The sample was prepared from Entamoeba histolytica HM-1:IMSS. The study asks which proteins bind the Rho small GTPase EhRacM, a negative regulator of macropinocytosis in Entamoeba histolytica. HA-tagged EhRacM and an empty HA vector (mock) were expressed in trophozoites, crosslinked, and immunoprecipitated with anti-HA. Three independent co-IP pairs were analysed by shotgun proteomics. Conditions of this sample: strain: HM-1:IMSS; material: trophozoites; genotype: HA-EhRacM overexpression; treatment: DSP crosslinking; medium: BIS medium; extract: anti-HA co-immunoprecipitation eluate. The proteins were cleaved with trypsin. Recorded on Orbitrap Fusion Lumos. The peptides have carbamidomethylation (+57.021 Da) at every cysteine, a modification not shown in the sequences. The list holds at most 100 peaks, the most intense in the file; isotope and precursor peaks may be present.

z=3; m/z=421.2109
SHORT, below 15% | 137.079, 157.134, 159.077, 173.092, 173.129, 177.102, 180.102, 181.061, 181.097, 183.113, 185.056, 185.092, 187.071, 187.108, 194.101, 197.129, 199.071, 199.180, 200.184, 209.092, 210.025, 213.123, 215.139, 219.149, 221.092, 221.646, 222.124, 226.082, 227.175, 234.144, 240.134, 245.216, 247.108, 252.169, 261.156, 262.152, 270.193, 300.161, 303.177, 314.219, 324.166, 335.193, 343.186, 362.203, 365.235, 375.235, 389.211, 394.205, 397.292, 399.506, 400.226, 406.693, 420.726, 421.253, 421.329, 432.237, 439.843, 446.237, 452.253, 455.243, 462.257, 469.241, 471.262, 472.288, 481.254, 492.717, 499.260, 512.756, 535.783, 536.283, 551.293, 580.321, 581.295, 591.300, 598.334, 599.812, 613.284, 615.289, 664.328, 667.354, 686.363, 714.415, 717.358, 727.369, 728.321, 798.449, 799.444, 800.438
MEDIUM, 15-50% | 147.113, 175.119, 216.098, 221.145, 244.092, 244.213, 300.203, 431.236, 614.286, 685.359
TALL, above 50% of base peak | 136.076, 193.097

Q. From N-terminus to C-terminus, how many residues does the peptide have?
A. 11 residues long.

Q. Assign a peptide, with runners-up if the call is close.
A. GYNELSVHTNK (prob. 99%)

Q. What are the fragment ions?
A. [(136.076, "immonium Y"), (137.079, "immonium Y iso1"), (147.113, "y1"), (173.092, "y3-NH3 2+"), (193.097, "a2"), (194.101, "a2 iso1"), (221.092, "b2"), (261.156, "y2"), (324.166, "SVH internal"), (343.186, "y6 2+"), (362.203, "y3"), (455.243, "y8-H2O 2+"), (481.254, "y4-H2O"), (492.717, "b9-NH3 2+"), (499.260, "y4"), (512.756, "y9-NH3 2+"), (580.321, "y5-H2O"), (581.295, "y5-NH3"), (598.334, "y5"), (667.354, "y6-H2O"), (685.359, "y6"), (686.363, "y6 iso1"), (798.449, "y7")]

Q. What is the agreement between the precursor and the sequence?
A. The mass error is +0.8 ppm, as the calculated m/z is 421.2106.

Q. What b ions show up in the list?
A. b2.

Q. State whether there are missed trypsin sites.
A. No, none.

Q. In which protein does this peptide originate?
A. Phospholipase B-like (EHI_118820, C4LYN0), residues 53 to 63.